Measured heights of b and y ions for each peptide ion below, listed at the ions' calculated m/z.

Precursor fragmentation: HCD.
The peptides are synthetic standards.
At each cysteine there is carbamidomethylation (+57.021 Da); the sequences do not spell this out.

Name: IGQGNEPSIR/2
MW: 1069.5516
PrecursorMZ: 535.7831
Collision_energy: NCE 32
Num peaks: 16
171.113 11 b2
175.119 15 y1
288.203 3 y2
299.171 10 b3
356.193 2 b4
375.235 7 y3
450.730 9 y8++
470.236 4 b5
472.288 100 y4
479.241 5 y9++
599.278 2 b6
601.330 19 y5
715.373 21 y6
772.395 91 y7
900.453 12 y8
957.475 65 y9

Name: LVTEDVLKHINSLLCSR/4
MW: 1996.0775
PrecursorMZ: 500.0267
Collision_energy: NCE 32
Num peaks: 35
175.119 8 y1
211.594 3 y3++
213.160 42 b2
262.151 13 y2
268.136 7 y4++
314.207 3 b3
324.679 2 y5++
422.182 77 y3
480.610 2 y12+++
481.758 1 y8++
518.295 2 b9++
518.952 5 y13+++
535.266 100 y4
550.287 34 y9++
558.277 7 b5
561.966 6 y14+++
595.649 54 y15+++
608.329 2 b16+++
614.335 25 y10++
628.672 11 y16+++
631.859 3 b11++
648.350 17 y5
657.345 4 b6
670.877 26 y11++
675.375 7 b12++
720.411 19 y12++
735.382 29 y6
770.429 3 b7
777.925 64 y13++
842.446 26 y14++
849.425 34 y7
892.970 13 y15++
962.509 15 y8
1099.568 19 y9
1227.663 3 y10

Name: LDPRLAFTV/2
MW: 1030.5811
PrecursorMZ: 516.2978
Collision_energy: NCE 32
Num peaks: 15
118.086 27 y1
219.134 39 y2
229.118 24 b2
333.700 3 b6++
366.202 2 y3
402.242 3 y7++
407.235 2 b7++
482.272 2 b4
595.356 1 b5
666.393 12 b6
706.425 2 y6
803.477 100 y7
813.462 24 b7
914.509 8 b8
918.504 3 y8

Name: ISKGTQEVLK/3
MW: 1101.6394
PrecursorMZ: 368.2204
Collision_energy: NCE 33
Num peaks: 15
147.113 84 y1
201.123 11 b2
260.197 59 y2
359.265 25 y3
386.240 2 b4
451.769 20 y8++
488.308 19 y4
495.285 14 y9++
615.346 5 b6
616.366 10 y5
717.414 13 y6
744.389 4 b7
774.436 100 y7
843.457 3 b8
902.531 2 y8

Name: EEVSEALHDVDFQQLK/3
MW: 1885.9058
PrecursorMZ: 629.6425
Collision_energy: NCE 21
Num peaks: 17
147.113 2 y1
259.092 14 b2
260.197 1 y2
332.195 2 y5++
358.161 3 b3
388.255 1 y3
389.708 2 y6++
516.314 3 y4
565.285 9 y9++
621.828 13 y10++
657.346 40 y11++
663.382 5 y5
721.867 26 y12++
765.383 100 y13++
778.409 10 y6
814.918 32 y14++
879.439 1 y15++

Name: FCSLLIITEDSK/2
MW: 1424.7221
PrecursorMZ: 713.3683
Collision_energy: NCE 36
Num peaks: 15
147.113 23 y1
234.145 54 y2
308.106 56 b2
349.172 38 y3
395.138 37 b3
478.214 32 y4
508.222 6 b4
579.262 100 y5
621.307 4 b5
692.346 88 y6
805.430 74 y7
918.514 48 y8
1031.598 14 y9
1118.630 43 y10
1278.661 4 y11

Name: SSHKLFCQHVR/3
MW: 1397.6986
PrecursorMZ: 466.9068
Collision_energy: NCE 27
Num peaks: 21
175.071 15 b2
175.119 28 y1
206.127 9 y3++
274.187 19 y2
312.130 15 b3
350.171 17 y5++
411.246 47 y3
423.706 30 y6++
430.708 9 b7++
440.225 17 b4
480.248 49 y7++
494.737 4 b8++
539.305 32 y4
544.295 100 y8++
553.309 9 b5
563.267 11 b9++
612.825 83 y9++
656.341 13 y10++
699.336 30 y5
846.404 21 y6
959.488 19 y7

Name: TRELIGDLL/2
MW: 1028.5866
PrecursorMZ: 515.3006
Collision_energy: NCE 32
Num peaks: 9
132.102 15 y1
245.186 7 y2
387.199 2 b3
393.211 2 b7++
500.283 12 b4
613.367 12 b5
670.388 4 b6
785.415 100 b7
898.499 19 b8

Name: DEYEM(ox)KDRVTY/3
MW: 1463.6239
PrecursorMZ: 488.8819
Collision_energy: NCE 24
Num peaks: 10
182.081 13 y1
245.077 17 b2
283.129 4 y2
464.731 6 y7++
529.253 10 y8++
591.758 2 b9++
610.784 100 y9++
642.282 9 b10++
653.325 2 y5
675.306 5 y10++

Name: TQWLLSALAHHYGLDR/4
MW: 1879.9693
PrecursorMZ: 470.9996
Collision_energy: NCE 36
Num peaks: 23
175.119 55 y1
202.119 2 y3++
230.114 83 b2
290.146 4 y2
380.690 32 y6++
403.230 2 y3
416.193 50 b3
449.220 47 y7++
460.251 46 y4
484.738 24 y8++
529.277 22 b4
541.281 25 y9++
576.799 16 y10++
620.315 30 y11++
623.315 79 y5
642.361 1 b5
676.857 9 y12++
733.399 2 y13++
760.374 100 y6
897.433 31 y7
968.470 20 y8
1081.554 4 y9
1239.623 2 y11

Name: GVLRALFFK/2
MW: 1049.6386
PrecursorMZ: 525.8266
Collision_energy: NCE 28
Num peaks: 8
147.113 65 y1
294.181 47 y2
441.250 18 y3
447.782 6 y7++
610.404 29 b6
757.472 100 b7
894.556 6 y7
904.540 88 b8

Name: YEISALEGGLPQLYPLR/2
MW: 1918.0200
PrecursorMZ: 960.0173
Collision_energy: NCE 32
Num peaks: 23
175.119 12 y1
293.113 47 b2
385.256 53 y3
406.197 10 b3
493.229 2 b4
548.319 20 y4
564.266 10 b5
661.403 8 y5
677.350 4 b6
806.393 2 b7
863.415 1 b8
886.515 100 y7
920.436 6 b9
999.599 9 y8
1056.620 19 y9
1113.641 79 y10
1242.684 63 y11
1258.631 4 b12
1355.768 38 y12
1371.715 1 b13
1426.805 17 y13
1513.837 21 y14
1626.921 6 y15

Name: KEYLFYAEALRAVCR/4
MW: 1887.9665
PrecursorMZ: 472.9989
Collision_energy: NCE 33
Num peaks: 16
175.119 13 y1
258.145 8 b2
335.150 2 y2
387.724 4 y6++
421.208 6 b3
423.242 27 y7++
434.218 1 y3
487.764 47 y8++
490.262 3 y12+++
505.255 5 y4
523.282 100 y9++
534.292 21 b4
604.814 59 y10++
678.348 5 y11++
681.361 16 b5
844.424 2 b6

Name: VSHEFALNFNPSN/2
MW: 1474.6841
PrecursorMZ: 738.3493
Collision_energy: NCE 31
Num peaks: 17
133.061 7 y1
220.093 21 y2
317.146 100 y3
324.167 8 b3
431.188 8 y4
449.725 3 b8++
453.209 16 b4
523.259 2 b9++
580.280 3 b10++
600.278 17 b5
628.807 2 b11++
671.315 30 b6
672.323 7 b12++
784.399 25 b7
898.442 23 b8
1045.510 20 b9
1159.553 28 b10